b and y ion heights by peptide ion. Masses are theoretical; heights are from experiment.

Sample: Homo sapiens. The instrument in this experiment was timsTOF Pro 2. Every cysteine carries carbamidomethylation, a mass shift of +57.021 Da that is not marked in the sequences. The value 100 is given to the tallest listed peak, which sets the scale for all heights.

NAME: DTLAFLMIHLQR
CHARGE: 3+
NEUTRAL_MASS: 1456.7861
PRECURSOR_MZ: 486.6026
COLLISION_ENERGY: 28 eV
           m/z Intensität (%)      Zuordnung
       333.706             33           y5++
       399.226             44           y6++
       416.262             46             y3
       455.768             53           y7++
       529.302             47           y8++
       553.320            100             y4
       564.821             46           y9++
       621.363             43          y10++
       666.405             62             y5
       797.445             48             y6
       910.529             23             y7
      1057.598             11             y8

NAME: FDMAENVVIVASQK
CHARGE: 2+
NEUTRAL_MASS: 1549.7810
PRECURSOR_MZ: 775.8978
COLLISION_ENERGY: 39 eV
           m/z Intensität (%)      Zuordnung
       263.103             76             b2
       362.203            100             y3
       394.143             75             b3
       433.241             73             y4
       465.180             98             b4
       532.309             75             y5
       594.223              9             b5
       645.393             95             y6
       708.266             72             b6
       744.461              9             y7
       807.334             50             b7
       843.530             31             y8
       957.573             60             y9
      1086.615             89            y10
      1118.555             96            b10
      1157.652             75            y11

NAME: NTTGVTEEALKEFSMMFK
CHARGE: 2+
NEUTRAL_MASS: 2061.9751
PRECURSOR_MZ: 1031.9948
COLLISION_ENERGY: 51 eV
           m/z Intensität (%)      Zuordnung
       216.098             98             b2
       374.167             92             b4
       425.222             10             y3
       574.283             64             b6
       643.294            100             y5
       703.326             37             b7
       790.363             86             y6
       832.368             76             b8
       903.405             88             b9
       919.405             70             y7
      1016.490             13            b10
      1047.500             43             y8
      1160.584             91             y9
      1420.695             59            b13
      1489.707             35            y12
      1590.754             65            y13
      1638.768             88            b15

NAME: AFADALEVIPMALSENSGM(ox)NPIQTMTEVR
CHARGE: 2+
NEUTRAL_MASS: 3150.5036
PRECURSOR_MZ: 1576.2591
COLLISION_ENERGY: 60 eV
           m/z Intensität (%)      Zuordnung
       476.214             55             b5
       504.278             59             y4
       589.298             37             b6
       635.318             34             y5
       718.341             30             b7
       736.366             59             y6
       817.409             47             b8
       864.424             29             y7
       930.493            100             b9
      1074.561             39             y9
      1188.604              6            y10

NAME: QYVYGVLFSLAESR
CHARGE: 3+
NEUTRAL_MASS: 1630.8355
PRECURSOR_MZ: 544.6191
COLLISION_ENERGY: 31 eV
           m/z Intensität (%)      Zuordnung
       262.151             36             y2
       391.194             46             y3
       391.198             31             b3
       405.211             28           y7++
       462.231             76             y4
       554.261             56             b4
       575.315             49             y5
       611.282             49             b5
       662.347            100             y6
       710.351             67             b6
       752.396             33          y13++
       809.415             69             y7
       823.435             20             b7
       970.503              4             b8
      1057.535             17             b9
      1078.589             11            y10

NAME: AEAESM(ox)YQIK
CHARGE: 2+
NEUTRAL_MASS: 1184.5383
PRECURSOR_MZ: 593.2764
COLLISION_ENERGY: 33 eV
           m/z Intensität (%)      Zuordnung
       551.319             87             y4
       698.354             58             y5
       785.386            100             y6
       914.429             64             y7
       985.466             97             y8

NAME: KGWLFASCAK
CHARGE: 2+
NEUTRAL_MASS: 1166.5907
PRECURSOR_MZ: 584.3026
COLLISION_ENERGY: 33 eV
           m/z Intensität (%)      Zuordnung
       485.287            100             b4
       632.355             58             b5
       683.318             90             y6
       703.393             99             b6
       796.402             50             y7
       950.455             46             b8
       982.482             64             y8
      1039.503             59             y9

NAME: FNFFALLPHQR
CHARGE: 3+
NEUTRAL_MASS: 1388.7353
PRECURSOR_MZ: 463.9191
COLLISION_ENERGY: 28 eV
           m/z Intensität (%)      Zuordnung
       262.119             16             b2
       269.148             19           y4++
       303.178             13             y2
       325.690             33           y5++
       409.187             14             b3
       440.236             25             y3
       537.289            100             y4
       556.255             11             b4
       627.293              9             b5
       650.373             13             y5
       763.457             15             y6
       834.494             16             y7
       981.563             10             y8

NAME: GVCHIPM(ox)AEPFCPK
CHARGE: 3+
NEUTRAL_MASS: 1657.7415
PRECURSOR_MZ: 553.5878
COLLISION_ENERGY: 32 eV
           m/z Intensität (%)      Zuordnung
       324.662             59           y5++
       404.196             33             y3
       406.183             29           b7++
       454.187             27             b4
       546.746             26           y9++
       551.265             34             y4
       567.271             30             b5
       648.317            100             y5
       664.324             22             b6
       777.360             19             y6
       811.359             28             b7
       848.397             24             y7
       882.396             31             b8
      1011.439              7             b9
      1092.485             32             y9